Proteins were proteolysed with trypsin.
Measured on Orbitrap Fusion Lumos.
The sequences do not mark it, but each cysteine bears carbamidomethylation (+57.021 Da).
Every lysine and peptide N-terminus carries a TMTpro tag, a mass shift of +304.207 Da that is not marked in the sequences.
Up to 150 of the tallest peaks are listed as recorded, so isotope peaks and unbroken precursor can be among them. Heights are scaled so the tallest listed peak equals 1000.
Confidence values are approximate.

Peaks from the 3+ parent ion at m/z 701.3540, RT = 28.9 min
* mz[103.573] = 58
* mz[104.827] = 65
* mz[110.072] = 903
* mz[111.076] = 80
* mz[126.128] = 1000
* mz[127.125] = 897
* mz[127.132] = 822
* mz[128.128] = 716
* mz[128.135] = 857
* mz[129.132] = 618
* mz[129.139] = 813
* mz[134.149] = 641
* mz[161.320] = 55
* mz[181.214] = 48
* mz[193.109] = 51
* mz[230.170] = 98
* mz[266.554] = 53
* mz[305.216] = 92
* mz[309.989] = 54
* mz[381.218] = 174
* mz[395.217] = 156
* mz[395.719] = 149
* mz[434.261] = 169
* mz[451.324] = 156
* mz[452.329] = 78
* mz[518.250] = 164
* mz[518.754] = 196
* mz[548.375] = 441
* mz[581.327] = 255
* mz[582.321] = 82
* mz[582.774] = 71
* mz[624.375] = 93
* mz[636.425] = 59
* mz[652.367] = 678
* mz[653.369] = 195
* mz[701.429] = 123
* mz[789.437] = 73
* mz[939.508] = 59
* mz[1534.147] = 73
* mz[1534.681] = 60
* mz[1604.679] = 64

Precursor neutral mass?
The m/z less the proton mass (1.00728), all multiplied by 3, is 2101.040 Da.

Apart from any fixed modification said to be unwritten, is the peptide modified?
None to report.

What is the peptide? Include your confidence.
EFAHMDETDSSPK (very strong, 99%)

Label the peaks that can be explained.
- y1 +K, 451.324
- y2 +P, 548.375
- b1 +E, 434.261
- b2 +F, 581.327
- b3 +A, 652.367
- b4²⁺ +H, 395.217
- b6²⁺ +MD, 518.250
- b7²⁺ +E, 582.774
- a3, 624.375
- immonium H, 110.072
- whole tag, 305.216
- reporter, 126.128
- reporter, 127.125
- reporter, 127.132
- reporter, 128.128
- reporter, 128.135
- reporter, 129.132
- reporter, 129.139
- reporter, 134.149
- immonium H M+1, 111.076
- b4²⁺ M+1, 395.719
- y1 M+1, 452.329
- b6²⁺ M+1, 518.754
- b3 M+1, 653.369

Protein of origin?
Zinc phosphodiesterase ELAC protein 1 (Elac1, Q8VEB6), residues 137 to 149.

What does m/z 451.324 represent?
At m/z 451.324 the ion is y1, which denotes the last residue (K), charge 1+.